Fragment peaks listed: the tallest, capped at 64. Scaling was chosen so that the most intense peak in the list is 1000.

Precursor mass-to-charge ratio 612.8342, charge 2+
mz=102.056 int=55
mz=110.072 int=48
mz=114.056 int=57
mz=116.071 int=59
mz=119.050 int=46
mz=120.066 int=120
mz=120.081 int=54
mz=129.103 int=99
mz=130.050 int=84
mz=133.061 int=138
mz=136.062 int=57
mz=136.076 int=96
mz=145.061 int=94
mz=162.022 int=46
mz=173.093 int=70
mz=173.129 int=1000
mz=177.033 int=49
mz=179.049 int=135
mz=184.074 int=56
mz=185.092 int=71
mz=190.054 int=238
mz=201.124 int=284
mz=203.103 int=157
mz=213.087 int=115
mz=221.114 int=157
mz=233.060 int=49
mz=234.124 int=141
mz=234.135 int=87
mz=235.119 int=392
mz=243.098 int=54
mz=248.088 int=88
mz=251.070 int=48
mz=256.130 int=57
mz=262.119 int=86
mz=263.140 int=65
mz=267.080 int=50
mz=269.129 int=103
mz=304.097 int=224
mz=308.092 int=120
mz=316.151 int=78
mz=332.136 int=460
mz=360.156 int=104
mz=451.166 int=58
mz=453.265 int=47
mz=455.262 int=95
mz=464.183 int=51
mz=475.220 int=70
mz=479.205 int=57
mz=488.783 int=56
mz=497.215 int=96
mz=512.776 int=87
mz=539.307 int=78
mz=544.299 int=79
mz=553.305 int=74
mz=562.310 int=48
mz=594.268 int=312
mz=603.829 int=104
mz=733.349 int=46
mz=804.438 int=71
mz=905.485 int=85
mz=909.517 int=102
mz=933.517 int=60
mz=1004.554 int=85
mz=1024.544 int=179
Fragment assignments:
a2	173.13
b2	201.12
y9	1024.54
y2-H2O	203.10
y2	221.11
y1	120.07
p-H2O 2+	603.83
y8	909.52
imm. Y	136.08
y8 2+	455.26
y9 2+	512.78
b9	1004.55
b10-H2O 2+	544.30
b3	316.15
b10 2+	553.31
b8	933.52
y1-H2O	102.06
Leading candidate: SLDGKRLYATT 0.99
Modified residues: none; Mass error: +2.3 ppm; Matched intensity: 37%; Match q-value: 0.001; Neutral mass: 1223.654 Da; Stretches of unproven order: S1-L2, G4-Y8

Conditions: The analysed material came from Mus musculus. The sample: material: liver; strain: C57BL/KS; genotype: Lepr db/+; health: lean control; time: age 15 weeks. No protease was used to prepare these peptides. Note that fragmentation was by HCD.